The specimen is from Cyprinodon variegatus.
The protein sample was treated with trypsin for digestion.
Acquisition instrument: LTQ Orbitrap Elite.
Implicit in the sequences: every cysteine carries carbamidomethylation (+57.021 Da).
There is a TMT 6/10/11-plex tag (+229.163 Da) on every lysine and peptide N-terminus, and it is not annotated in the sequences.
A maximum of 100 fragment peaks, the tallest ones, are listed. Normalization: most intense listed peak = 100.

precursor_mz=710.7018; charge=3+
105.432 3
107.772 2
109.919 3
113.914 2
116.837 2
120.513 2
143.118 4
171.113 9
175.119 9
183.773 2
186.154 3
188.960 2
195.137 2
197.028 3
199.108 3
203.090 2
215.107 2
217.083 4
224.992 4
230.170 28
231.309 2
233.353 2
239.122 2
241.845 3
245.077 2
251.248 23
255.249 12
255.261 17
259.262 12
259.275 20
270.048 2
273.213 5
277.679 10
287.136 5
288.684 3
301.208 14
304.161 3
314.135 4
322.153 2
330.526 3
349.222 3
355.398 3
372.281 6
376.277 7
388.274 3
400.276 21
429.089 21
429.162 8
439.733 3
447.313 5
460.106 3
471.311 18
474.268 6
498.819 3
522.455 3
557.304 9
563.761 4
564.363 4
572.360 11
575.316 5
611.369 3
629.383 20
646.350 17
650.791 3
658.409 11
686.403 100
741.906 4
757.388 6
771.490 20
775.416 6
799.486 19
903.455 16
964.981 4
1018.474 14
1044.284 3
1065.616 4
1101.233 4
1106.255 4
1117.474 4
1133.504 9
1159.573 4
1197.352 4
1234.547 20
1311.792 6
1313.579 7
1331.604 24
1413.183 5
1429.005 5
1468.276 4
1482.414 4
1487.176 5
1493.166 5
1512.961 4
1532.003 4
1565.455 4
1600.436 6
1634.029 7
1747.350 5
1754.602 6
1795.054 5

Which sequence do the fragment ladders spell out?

Taking the precursor at m/z 710.7018 with its charge of 3+, we get a neutral mass of 2129.084 Da.

y ladder, read from the C-terminal end, beginning with water plus a proton (19.018):
y1 175.119: +156.101 = R
y2 304.161: +129.042 = E
y4 474.268: +170.107 = a gap that could be A + V, or G + L/I
y5 575.316: +101.048 = T
y6 646.350: +71.034 = A
y8 903.455: +257.105 = a gap that could be A + W, or E + Q
y9 1018.474: +115.019 = D
y10 1133.504: +115.030 = D
y11 1234.547: +101.043 = T
y12 1331.604: +97.057 = P
MH+ exceeds the last y ion by 798.49, corresponding to a gap, left open

Reading the b ions from the N-terminus, with a proton (1.007) as the start:
b1 301.208: +300.201 = A with the terminal +229.16
b2 400.276: +99.068 = V
b3 471.311: +71.035 = A
b4 572.360: +101.049 = T
b5 629.383: +57.023 = G
b6 686.403: +57.020 = G
b7 799.486: +113.083 = L/I

Together the steps give AVATGGLPTDD[257.105]AT[170.107]ER, with each open stretch written as its mass. Leu and Ile weigh the same, so both are written L.

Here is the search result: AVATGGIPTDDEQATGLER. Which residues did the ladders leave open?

Gap 257.105 -> EQ (257.101)
Gap 170.107 -> GL (170.106)
Total: 2129.080 Da calculated, 2129.084 Da from the precursor.

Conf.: 99%
Ion assignments: 686.403 is b6, 230.170 is intact tag, 1331.604 is y12, 400.276 is b2, 771.490 is a7, 629.383 is b5, 1234.547 is y11, 799.486 is b7, 471.311 is b3, 646.350 is y6, 903.455 is y8, 301.208 is b1, 1018.474 is y9, 658.409 is a6, 572.360 is b4, 171.113 is internal VA, 1133.504 is y10, 175.119 is y1, 557.304 is y5-H2O, 429.162 is internal PTDD, 1313.579 is y12-H2O, 474.268 is y4, 757.388 is y7-NH3, 372.281 is a2, 575.316 is y5, 273.213 is a1, 287.136 is y2-NH3, 314.135 is internal PTD, 143.118 is internal VA-CO, 217.083 is internal TD, 611.369 is b5-H2O, 304.161 is y2, 199.108 is internal PT, 245.077 is internal DE